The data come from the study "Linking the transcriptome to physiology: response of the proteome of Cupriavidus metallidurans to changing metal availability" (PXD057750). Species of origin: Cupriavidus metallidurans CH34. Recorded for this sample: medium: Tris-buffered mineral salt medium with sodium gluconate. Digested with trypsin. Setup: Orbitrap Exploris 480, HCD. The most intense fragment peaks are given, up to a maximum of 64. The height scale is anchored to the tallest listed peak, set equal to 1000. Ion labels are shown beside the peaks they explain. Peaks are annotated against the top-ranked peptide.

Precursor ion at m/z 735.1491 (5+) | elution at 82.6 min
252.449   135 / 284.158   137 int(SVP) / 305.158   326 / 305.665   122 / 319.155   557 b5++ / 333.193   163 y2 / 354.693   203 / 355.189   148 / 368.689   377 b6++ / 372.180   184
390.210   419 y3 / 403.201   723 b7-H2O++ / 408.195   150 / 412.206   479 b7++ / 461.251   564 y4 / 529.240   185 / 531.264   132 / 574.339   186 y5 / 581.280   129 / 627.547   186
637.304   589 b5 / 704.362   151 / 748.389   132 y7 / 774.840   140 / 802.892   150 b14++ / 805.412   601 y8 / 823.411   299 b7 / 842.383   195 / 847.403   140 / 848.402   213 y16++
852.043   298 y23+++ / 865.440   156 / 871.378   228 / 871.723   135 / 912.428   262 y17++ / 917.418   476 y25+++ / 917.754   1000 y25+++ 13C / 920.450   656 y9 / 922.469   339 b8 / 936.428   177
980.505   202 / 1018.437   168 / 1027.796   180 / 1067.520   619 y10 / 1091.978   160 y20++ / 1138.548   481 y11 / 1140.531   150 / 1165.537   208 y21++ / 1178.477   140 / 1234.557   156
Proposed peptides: {"GK(cam)EQHVSVPVSHFDEDKFESGHAFDGSSIAGWK": "35%", "(cam)-GKEQHVSVPVSHFDEDKFESGHAFDGSSIAGWK": "25%", "GKEQH(cam)VSVPVSHFDEDKFESGHAFDGSSIAGWK": "10%", "anything else": "30%"}
Observed mass: 3670.709 Da